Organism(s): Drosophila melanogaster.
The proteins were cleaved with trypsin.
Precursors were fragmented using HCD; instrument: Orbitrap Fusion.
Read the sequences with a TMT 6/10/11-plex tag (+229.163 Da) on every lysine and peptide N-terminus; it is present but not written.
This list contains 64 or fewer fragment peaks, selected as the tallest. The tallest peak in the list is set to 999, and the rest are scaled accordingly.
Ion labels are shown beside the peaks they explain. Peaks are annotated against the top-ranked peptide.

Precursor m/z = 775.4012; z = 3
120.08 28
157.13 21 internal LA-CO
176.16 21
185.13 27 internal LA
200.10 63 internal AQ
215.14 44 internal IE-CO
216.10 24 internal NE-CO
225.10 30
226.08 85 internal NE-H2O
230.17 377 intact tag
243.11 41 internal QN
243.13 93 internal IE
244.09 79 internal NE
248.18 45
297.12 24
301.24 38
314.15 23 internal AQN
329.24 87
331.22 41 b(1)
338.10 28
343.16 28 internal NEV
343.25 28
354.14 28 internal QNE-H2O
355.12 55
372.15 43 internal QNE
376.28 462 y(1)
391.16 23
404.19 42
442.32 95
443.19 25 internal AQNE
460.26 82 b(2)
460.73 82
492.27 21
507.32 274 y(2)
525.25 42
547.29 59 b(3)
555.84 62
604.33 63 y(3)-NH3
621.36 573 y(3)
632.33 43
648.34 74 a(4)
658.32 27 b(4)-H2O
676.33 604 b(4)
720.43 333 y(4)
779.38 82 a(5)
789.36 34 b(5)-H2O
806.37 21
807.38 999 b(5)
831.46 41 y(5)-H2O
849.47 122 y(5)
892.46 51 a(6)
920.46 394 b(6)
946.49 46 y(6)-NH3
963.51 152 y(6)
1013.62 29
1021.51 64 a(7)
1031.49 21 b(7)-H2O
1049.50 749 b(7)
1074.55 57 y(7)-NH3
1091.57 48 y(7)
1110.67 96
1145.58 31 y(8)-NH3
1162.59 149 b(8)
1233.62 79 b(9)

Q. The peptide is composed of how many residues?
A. Length: 16 residues.

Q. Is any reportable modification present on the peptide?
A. No modifications to list.

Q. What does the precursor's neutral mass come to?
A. The calculation (m/z − 1.00728) × 3 returns 2323.182 Da.

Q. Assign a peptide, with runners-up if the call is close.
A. TESEMIELAQNEVNMK (0.99)